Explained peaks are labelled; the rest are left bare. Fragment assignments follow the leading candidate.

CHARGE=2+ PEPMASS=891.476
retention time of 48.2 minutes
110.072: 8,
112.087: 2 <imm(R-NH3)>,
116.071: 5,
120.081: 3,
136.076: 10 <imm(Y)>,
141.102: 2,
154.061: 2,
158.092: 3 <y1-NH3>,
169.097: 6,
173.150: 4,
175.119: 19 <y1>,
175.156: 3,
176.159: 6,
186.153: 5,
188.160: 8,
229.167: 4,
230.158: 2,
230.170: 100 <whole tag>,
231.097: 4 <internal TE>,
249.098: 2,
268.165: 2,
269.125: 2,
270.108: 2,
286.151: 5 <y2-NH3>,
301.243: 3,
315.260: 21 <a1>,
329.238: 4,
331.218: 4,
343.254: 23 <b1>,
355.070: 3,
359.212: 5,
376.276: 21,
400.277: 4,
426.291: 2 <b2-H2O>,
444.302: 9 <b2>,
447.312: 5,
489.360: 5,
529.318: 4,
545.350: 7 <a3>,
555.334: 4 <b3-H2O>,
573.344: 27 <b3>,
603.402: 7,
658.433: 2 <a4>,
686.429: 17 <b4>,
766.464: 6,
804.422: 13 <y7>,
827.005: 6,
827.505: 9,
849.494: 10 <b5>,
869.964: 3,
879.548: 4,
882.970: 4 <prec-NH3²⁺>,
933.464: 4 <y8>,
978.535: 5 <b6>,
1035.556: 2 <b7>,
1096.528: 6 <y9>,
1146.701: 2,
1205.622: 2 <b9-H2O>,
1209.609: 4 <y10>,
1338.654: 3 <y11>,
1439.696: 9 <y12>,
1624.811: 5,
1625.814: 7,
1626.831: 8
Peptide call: [+229.1629]-ITEIYEGTSE[+14.0157]IQR
Match probability: 0.85
Runners-up: something unlisted, probability 0.15
Monoisotopic mass: 1780.9410 Da; Matched intensity: 64%; Bonds covered: 8 of 12; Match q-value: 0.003; Taxon: Mus musculus; Neutral mass: 1780.937 Da; Order not shown by the fragments: T8-Q12

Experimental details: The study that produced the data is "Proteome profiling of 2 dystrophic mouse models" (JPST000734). Species of origin: Mus musculus. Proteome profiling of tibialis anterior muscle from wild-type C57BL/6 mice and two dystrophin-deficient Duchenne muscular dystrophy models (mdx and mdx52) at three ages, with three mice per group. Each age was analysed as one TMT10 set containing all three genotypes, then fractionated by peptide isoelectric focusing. The sample: strain: C57BL/6 background; material: tibialis anterior muscle; health: mixed: healthy and Duchenne muscular dystrophy models; multiplexed genotypes: wild type, mdx, mdx52 (3 mice each); fraction: IEF fraction 53. The protease here was trypsin. Instrument used: Q Exactive. Fragmentation used: HCD.